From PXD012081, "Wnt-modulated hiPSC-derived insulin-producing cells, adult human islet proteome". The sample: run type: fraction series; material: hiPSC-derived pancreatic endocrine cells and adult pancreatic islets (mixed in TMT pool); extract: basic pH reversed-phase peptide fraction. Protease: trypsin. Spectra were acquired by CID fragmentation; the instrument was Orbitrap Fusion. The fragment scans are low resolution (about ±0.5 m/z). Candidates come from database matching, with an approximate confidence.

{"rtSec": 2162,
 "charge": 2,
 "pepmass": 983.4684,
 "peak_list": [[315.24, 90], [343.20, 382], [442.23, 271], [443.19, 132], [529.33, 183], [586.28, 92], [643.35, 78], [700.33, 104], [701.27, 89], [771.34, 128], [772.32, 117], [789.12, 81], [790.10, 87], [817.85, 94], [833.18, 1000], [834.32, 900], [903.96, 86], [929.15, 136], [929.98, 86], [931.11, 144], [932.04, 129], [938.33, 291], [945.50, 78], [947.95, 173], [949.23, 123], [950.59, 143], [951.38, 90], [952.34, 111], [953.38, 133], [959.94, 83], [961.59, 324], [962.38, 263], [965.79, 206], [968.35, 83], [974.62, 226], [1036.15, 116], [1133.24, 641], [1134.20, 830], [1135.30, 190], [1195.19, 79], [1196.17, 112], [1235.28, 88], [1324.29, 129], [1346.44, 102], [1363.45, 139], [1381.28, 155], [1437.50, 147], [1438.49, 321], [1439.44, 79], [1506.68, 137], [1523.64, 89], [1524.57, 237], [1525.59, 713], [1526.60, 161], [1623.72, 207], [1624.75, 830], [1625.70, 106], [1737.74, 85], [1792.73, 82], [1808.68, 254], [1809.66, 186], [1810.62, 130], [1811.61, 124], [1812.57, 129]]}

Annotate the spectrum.
- 833.18: y8
- 1195.19: y11 +C(cam)SD
- 1437.50: y15
- 1524.57: y16 +S
- 442.23: b2 +(tmt)-LV
- 529.33: b3 +S
- 586.28: b4 +G
- 643.35: b5 +G
- 700.33: b6 +G
- 771.34: b7 +A
- 1133.24: b10 +C(cam)SD
- 1363.45: y14-NH3
- 315.24: a1
- 343.20: y3 or b1
- 1623.72: y17 or b15
- 974.62: precursor-H2O++

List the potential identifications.
(tmt)-LVSGGGAC(cam)SDTGAC(cam)TPAR
Assignment confidence: 99%